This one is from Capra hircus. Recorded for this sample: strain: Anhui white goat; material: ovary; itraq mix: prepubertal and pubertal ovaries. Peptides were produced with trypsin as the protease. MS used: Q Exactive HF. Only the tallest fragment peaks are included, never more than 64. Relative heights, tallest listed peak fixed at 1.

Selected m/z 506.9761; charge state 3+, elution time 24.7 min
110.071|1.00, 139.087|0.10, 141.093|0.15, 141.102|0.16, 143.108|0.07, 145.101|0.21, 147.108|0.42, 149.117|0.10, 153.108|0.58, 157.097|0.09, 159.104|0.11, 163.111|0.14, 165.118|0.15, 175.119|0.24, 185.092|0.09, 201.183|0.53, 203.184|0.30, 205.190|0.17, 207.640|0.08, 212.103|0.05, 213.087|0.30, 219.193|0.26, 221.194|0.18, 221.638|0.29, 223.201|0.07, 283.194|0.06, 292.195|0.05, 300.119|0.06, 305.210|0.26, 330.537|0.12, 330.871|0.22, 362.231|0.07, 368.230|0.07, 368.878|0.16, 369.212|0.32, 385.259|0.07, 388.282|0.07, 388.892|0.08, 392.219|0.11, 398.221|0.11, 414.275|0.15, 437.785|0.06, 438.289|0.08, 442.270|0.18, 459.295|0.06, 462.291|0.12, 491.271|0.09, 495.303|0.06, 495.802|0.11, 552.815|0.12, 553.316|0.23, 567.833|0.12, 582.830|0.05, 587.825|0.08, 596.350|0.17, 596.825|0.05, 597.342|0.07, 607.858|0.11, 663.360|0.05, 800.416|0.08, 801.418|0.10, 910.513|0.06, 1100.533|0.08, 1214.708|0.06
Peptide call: (itraq8)-GEK(itraq8)PNPLR 90%
Explained intensity: 14%; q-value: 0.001; From protein: Platelet-activating factor acetylhydrolase IB subunit alpha2 (PAFAH1B2, A0A452EKP2); Position in protein: 143-150; Observed mass: 1517.906 Da
What each peak is:
175.119 → y1+
305.210 → whole tag
362.231 → b1+
368.230 → y3-NH3+
385.259 → y3+
462.291 → b3++
491.271 → b2+
567.833 → b5++
596.350 → y5+
607.858 → b6-NH3++
1214.708 → b6-NH3+